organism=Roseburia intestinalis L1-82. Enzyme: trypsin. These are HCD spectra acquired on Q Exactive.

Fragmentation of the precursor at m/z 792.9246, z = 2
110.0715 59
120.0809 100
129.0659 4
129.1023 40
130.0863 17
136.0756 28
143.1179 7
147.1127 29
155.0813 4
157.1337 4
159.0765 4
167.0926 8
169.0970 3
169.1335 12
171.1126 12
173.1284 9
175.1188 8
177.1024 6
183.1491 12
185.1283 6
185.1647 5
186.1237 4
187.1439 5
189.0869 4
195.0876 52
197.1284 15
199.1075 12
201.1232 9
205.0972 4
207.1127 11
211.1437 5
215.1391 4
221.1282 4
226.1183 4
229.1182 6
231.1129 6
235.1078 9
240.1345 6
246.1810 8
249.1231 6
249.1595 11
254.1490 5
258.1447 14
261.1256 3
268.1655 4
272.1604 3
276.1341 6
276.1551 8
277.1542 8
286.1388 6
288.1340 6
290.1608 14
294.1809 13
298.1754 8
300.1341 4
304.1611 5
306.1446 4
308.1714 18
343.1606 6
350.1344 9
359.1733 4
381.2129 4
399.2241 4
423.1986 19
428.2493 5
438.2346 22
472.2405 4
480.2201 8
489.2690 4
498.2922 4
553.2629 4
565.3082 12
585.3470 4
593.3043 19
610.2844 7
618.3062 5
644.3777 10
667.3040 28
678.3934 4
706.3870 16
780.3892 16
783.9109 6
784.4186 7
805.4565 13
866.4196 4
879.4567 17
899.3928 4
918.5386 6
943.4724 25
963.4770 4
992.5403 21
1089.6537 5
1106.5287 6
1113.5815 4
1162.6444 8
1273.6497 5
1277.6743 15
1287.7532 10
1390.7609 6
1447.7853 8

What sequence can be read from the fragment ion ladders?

For the precursor at m/z 792.9246 in charge state 2+, the neutral mass is 1583.835 Da.

Series: y; read from: C-terminus; start: water plus a proton (19.018):
y1 147.1127: +128.0949 = K
y2 294.1809: +147.0682 = F
y3 381.2129: +87.0320 = S
y4 438.2346: +57.0217 = G
y5 553.2629: +115.0283 = D
y6 610.2844: +57.0215 = G
y7 667.3040: +57.0196 = G
y8 780.3892: +113.0852 = L/I
y9 879.4567: +99.0675 = V
y10 992.5403: +113.0836 = L/I
y12 1162.6444: +170.1041 = a mass that would fit A + V, or G + L/I
y13 1277.6743: +115.0299 = D
y14 1390.7609: +113.0866 = L/I
y15 1447.7853: +57.0244 = G
Whole peptide (MH+) minus the last y ion: 137.06 = H

b ladder as read from the N-terminus, with a proton (1.007) as the base:
b2 195.0876: +194.0803 = a mass that would fit G + H
b3 308.1714: +113.0838 = L/I
b4 423.1986: +115.0272 = D
b5 480.2201: +57.0215 = G
b6 593.3043: +113.0842 = L/I
b7 706.3870: +113.0827 = L/I
b8 805.4565: +99.0695 = V
b9 918.5386: +113.0821 = L/I

The peptide assignment is HGIDGIIVIGGDGSFK, for which the calculated mass is 1583.831 Da. Caveat: nothing in these steps tells L from I.

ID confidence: 99%
Peak annotations:
imm H	110.07
imm F	120.08
y1-H2O	129.10
y1-NH3	130.09
int. GI-CO	143.12
y1	147.11
a2	167.09
int. GI	171.11
b2	195.09
int. ID-CO	201.12
int. SF-CO	207.11
int. ID	229.12
int. SF	235.11
y2-NH3	277.15
int. GID	286.14
b3-H2O	290.16
y2	294.18
b3	308.17
int. GIDG	343.16
y3	381.21
int. IDGI	399.22
b4	423.20
y4	438.23
b5	480.22
y5	553.26
b12-H2O^2	565.31
b6	593.30
y6	610.28
y7	667.30
a7	678.39
b7	706.39
y8	780.39
p-H2O^2	783.91
p-H2O^2+i	784.42
b8	805.46
y9	879.46
b9	918.54
y10	992.54
y12	1162.64
b14-H2O	1273.65
y13	1277.67
y14	1390.76
y15	1447.79
Likely also present: AGFTSIM[+15.9949]FDGSHYPIDENVEK/3 at m/z 791.70, with b2 129.07, b3 276.13, y2 276.16, y4 489.27, y5 618.31, y8 943.47, y9 1106.53